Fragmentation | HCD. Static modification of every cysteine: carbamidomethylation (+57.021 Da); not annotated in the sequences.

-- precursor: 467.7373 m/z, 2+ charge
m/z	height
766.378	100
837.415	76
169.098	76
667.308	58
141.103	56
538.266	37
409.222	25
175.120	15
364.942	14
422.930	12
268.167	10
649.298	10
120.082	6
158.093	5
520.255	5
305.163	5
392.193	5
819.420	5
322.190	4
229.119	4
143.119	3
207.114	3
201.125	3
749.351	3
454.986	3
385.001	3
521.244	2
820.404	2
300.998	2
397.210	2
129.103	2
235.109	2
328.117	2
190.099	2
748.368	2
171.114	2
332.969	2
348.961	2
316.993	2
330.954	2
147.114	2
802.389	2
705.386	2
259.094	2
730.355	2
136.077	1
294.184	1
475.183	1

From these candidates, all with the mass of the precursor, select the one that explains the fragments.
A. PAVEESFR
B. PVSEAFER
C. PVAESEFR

PAVEESFR, option A. Match counts for b and y ions: 10 for A, 2 for B and 7 for C.

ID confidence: 99%
Identified fragments: immonium F at 120.082 | a2 at 141.103 | int(AV-CO) at 143.119 | y1-NH3 at 158.093 | b2 at 169.098 | int(AV) at 171.114 | y1 at 175.120 | int(VE-CO) at 201.125 | int(SF-CO) at 207.114 | int(VE) at 229.119 | int(SF) at 235.109 | int(EE) at 259.094 | b3 at 268.167 | y2-NH3 at 305.163 | y2 at 322.190 | y3-NH3 at 392.193 | b4 at 397.210 | y3 at 409.222 | y4-H2O at 520.255 | y4 at 538.266 | y5-H2O at 649.298 | y5 at 667.308 | y6-H2O at 748.368 | y6-NH3 at 749.351 | y6 at 766.378 | y7 at 837.415